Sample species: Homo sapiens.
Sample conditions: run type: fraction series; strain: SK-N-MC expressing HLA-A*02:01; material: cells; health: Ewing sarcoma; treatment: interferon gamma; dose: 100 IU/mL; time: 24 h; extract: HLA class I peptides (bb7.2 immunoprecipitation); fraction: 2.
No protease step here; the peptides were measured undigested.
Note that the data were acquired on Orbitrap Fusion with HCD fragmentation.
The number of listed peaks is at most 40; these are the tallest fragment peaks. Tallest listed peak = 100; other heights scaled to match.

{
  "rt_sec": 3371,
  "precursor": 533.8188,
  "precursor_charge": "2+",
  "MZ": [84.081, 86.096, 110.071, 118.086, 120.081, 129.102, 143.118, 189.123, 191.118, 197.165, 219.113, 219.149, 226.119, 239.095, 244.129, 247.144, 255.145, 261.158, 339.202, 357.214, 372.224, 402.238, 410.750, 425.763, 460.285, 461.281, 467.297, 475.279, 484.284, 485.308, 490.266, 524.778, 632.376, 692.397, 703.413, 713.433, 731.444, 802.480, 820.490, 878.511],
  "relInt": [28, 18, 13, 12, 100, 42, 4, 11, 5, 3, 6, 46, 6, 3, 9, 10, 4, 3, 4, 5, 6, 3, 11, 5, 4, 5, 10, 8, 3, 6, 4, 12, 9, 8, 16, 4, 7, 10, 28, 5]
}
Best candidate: FVKDKIFAV
Probability correct: 99%
PTMs: none
Calculated mass: 1065.6223 Da
Matched intensity: 72%
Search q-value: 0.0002
From protein: Kelch-like protein 7 (KLHL7, Q8IXQ5)
Location: 478-486
Taxon: Homo sapiens
Observed mass: 1065.623 Da
What each peak is: {"imm(K-NH3)": 84.081, "imm(L/I)": 86.096, "y(1)": 118.086, "imm(F)": 120.081, "y(2)": 189.123, "internal FA-CO": 191.118, "internal FA": 219.113, "a(2)": 219.149, "internal KD": 244.129, "b(2)": 247.144, "internal IF": 261.158, "internal DKI": 357.214, "internal KDK": 372.224, "y(7)-NH3 2+": 402.238, "y(7) 2+": 410.750, "y(8) 2+": 460.285, "b(8) 2+": 475.279, "internal KDKI": 485.308, "b(4)": 490.266, "y(6)": 692.397, "b(6)-H2O": 713.433, "b(6)": 731.444, "y(7)-H2O": 802.480, "y(7)": 820.490, "b(7)": 878.511}